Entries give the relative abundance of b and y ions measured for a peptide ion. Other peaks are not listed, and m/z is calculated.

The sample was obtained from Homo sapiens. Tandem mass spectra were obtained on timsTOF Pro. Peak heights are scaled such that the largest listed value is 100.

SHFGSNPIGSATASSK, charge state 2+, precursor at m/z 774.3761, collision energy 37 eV
225.098 100 b2
234.145 34 y2
321.177 29 y3
372.167 67 b3
392.214 32 y4
429.188 32 b4
493.262 31 y5
516.220 30 b5
564.299 17 y6
630.263 100 b6
651.331 21 y7
708.352 39 y8
727.316 11 b7
821.436 36 y9
840.400 24 b8
897.421 29 b9
918.489 69 y10
1032.532 23 y11
1055.490 12 b11
1119.564 47 y12
1156.538 26 b12
1176.585 18 y13
1227.575 6 b13
1314.607 11 b14
1323.654 25 y14

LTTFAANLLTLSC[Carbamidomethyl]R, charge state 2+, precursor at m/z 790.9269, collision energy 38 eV
335.150 31 y2
422.182 53 y3
463.255 50 b4
534.292 21 b5
535.266 78 y4
605.329 42 b6
636.313 100 y5
719.372 21 b7
749.397 61 y6
832.456 61 b8
862.482 50 y7
945.540 40 b9
976.524 43 y8
1047.562 9 y9
1118.599 54 y10
1265.667 34 y11
1406.735 26 b13

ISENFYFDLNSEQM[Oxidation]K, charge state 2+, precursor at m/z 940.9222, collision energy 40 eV
294.148 17 y2
422.207 100 y3
591.277 35 b5
638.281 73 y5
752.324 35 y6
754.341 45 b6
865.408 42 y7
901.409 52 b7
980.435 67 y8
1016.436 42 b8
1127.504 65 y9

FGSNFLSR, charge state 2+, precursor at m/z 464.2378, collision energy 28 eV
262.151 52 y2
292.129 34 b3
375.235 46 y3
406.172 56 b4
522.303 87 y4
553.241 25 b5
636.346 50 y5
723.378 92 y6
780.400 100 y7

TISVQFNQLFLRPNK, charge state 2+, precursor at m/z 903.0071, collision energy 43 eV
215.139 46 b2
302.171 68 b3
358.208 100 y3
401.239 21 b4
514.310 55 y4
529.298 15 b5
627.394 99 y5
676.366 42 b6
774.462 45 y6
790.409 29 b7
887.546 35 y7
918.468 44 b8
1015.605 18 y8
1031.552 16 b9
1129.648 52 y9
1178.620 12 b10
1276.716 21 y10
1404.775 14 y11
1447.806 6 b12
1503.843 19 y12

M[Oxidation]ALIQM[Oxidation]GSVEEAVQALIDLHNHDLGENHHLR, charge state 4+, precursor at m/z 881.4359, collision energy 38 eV
219.080 21 b2
332.164 100 b3
425.262 37 y3
431.718 48 y7²⁺
445.248 42 b4
488.260 90 y8²⁺
562.321 42 y4
573.307 16 b5
614.302 19 y10²⁺
676.364 38 y5
720.342 49 b6
739.853 37 y12²⁺
777.363 40 b7
796.395 63 y13²⁺
805.406 21 y6
853.909 76 y14²⁺
862.428 56 y7
864.395 19 b8
910.451 66 y15²⁺
963.464 35 b9
966.993 70 y16²⁺
975.512 33 y8
1002.512 56 y17²⁺
1066.541 55 y18²⁺
1090.539 48 y9
1092.506 8 b10
1116.075 23 y19²⁺
1221.549 14 b11
1274.612 21 b23²⁺
1280.636 39 y22²⁺
1330.170 41 y23²⁺
1341.641 35 y11
1402.197 23 y25²⁺

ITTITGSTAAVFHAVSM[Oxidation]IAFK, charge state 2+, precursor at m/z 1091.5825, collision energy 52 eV
294.181 59 y2
316.187 47 b3
365.218 63 y3
429.271 91 b4
478.302 33 y4
530.318 59 b5
587.340 62 b6
625.338 42 y5
674.372 60 b7
712.370 49 y6
811.438 57 y7
846.457 45 b9
882.475 100 y8
917.494 23 b10
1016.562 35 b11
1019.534 27 y9
1163.631 27 b12
1166.603 51 y10
1265.671 23 y11
1300.690 99 b13
1336.708 64 y12
1371.727 24 b14
1407.745 11 y13
1470.795 58 b15
1508.793 54 y14

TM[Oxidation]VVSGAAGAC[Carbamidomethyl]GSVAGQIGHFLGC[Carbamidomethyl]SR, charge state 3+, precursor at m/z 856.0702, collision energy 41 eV
249.090 99 b2
348.159 100 b3
438.711 72 y7²⁺
447.227 78 b4
467.222 6 y8²⁺
479.203 25 y4
523.764 46 y9²⁺
534.259 26 b5
591.281 25 b6
592.287 23 y5
616.304 35 y11²⁺
651.822 49 y12²⁺
662.318 25 b7
701.356 45 y13²⁺
733.355 33 b8
739.356 28 y6
744.872 38 y14²⁺
773.383 24 y15²⁺
853.398 7 y16²⁺
861.413 32 b10
876.414 29 y7
888.917 39 y17²⁺
917.428 45 y18²⁺
933.436 25 y8
952.946 42 y19²⁺
988.465 24 y20²⁺
1016.976 50 y21²⁺
1046.520 41 y9
1060.492 68 y22²⁺
1078.466 6 b12
1110.026 69 y23²⁺
1159.560 43 y24²⁺
1174.579 43 y10
1231.600 24 y11
1302.637 7 y12
1401.706 6 y13
1488.738 6 y14

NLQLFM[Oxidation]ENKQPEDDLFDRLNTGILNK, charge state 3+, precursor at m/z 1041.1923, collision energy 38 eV
261.156 43 y2
356.193 40 b3
374.240 43 y3
469.277 50 b4
514.814 100 y9²⁺
544.345 36 y5
616.345 30 b5
645.393 10 y6
645.862 47 y11²⁺
702.404 42 y12²⁺
759.436 49 y7
759.917 70 y13²⁺
763.381 42 b6
817.431 10 y14²⁺
892.423 21 b7
930.479 20 y16²⁺
994.508 23 y17²⁺
1028.621 57 y9
1115.577 40 y19²⁺
1182.070 42 b19²⁺
1239.092 67 b20²⁺
1253.616 53 y21²⁺
1262.620 10 b10
1318.126 86 b22²⁺
1327.150 70 y22²⁺
1374.668 49 b23²⁺
1383.692 24 y23²⁺
1447.721 19 y24²⁺
1488.715 42 b12

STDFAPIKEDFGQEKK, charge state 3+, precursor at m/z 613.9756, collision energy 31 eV
275.208 29 y2
304.114 29 b3
451.182 26 b4
522.219 18 b5
532.309 16 y4
554.785 41 y9²⁺
589.330 70 y5
611.327 37 y10²⁺
619.272 5 b6
659.854 100 y11²⁺
695.372 35 y12²⁺
736.399 43 y6
768.906 46 y13²⁺
826.420 39 y14²⁺
851.426 25 y7
860.451 14 b8
876.944 26 y15²⁺
980.468 33 y8
1108.563 12 y9
1221.647 12 y10

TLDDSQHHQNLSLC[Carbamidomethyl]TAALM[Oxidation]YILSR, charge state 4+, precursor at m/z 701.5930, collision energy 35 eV
262.151 20 y2
330.166 42 b3
375.235 39 y3
399.713 36 y6²⁺
456.255 22 y7²⁺
488.319 100 y4
532.225 4 b5
588.755 58 b10²⁺
645.297 51 b11²⁺
651.382 54 y5
660.284 18 b6
688.813 40 b12²⁺
714.373 23 y12²⁺
745.355 34 b13²⁺
797.342 21 b7
798.418 45 y6
825.370 36 b14²⁺
875.894 39 b15²⁺
911.413 26 b16²⁺
911.502 31 y7
946.931 33 b17²⁺
982.539 16 y8
1003.473 17 b18²⁺
1053.576 15 y9
1062.460 19 b9
1076.991 16 b19²⁺
1176.503 15 b10

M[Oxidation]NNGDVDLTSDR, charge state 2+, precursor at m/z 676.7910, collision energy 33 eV
262.086 96 b2
376.129 100 b3
377.178 56 y3
433.150 56 b4
478.226 77 y4
591.310 48 y5
706.337 32 y6
762.272 73 b7
805.405 46 y7
920.432 32 y8
977.453 73 y9
1091.496 65 y10

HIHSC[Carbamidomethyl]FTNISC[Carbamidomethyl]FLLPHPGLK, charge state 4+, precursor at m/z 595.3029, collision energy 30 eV
251.150 5 b2
260.197 11 y2
276.169 7 y5²⁺
317.218 7 y3
318.140 8 b5²⁺
324.695 7 y6²⁺
381.237 6 y7²⁺
388.209 5 b3
391.674 20 b6²⁺
414.271 78 y4
442.198 14 b7²⁺
475.241 6 b4
499.219 41 b8²⁺
511.313 6 y9²⁺
551.330 13 y5
555.761 39 b9²⁺
591.329 5 y10²⁺
599.277 13 b10²⁺
634.845 9 y11²⁺
635.272 9 b5
648.383 100 y6
679.292 8 b11²⁺
691.387 5 y12²⁺
748.408 4 y13²⁺
752.827 4 b12²⁺
761.467 27 y7
782.340 9 b6
798.932 5 y14²⁺
809.369 6 b13²⁺
874.551 13 y8
883.388 2 b7
914.437 1 b15²⁺
997.431 14 b8
1021.619 10 y9
1110.515 3 b9
1181.650 3 y10
1197.547 3 b10
1268.682 2 y11
1357.578 2 b11